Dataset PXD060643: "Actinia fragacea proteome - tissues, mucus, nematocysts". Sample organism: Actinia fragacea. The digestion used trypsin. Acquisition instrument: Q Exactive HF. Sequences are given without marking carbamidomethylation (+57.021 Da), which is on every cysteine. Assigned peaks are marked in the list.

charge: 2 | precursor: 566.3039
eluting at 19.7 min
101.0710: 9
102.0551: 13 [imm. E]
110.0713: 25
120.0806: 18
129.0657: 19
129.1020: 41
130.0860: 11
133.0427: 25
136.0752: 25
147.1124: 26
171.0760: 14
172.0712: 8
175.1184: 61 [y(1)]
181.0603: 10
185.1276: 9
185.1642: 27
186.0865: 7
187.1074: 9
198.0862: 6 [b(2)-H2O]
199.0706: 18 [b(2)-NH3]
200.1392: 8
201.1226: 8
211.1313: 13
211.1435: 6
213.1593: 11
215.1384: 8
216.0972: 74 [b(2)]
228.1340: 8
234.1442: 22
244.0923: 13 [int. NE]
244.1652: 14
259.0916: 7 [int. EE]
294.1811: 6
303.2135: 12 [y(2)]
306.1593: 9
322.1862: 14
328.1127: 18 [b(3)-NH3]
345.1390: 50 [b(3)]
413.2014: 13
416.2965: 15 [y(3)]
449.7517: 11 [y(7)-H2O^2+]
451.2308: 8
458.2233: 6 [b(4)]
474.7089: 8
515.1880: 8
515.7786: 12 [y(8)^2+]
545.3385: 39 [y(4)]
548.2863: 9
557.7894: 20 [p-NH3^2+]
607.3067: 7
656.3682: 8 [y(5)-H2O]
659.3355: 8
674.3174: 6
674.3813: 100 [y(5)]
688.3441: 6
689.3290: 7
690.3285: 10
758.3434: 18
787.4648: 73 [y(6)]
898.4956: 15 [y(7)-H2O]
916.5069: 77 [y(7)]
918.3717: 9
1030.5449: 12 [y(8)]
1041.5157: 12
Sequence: TNELEEIKR
Match confidence: confident
Formula: C47H82N14O18; Theoretical neutral mass: 1130.5932 Da; Precursor mass error: +0.1 ppm; Cleavages seen: 8 of 8; Order taken from the database: none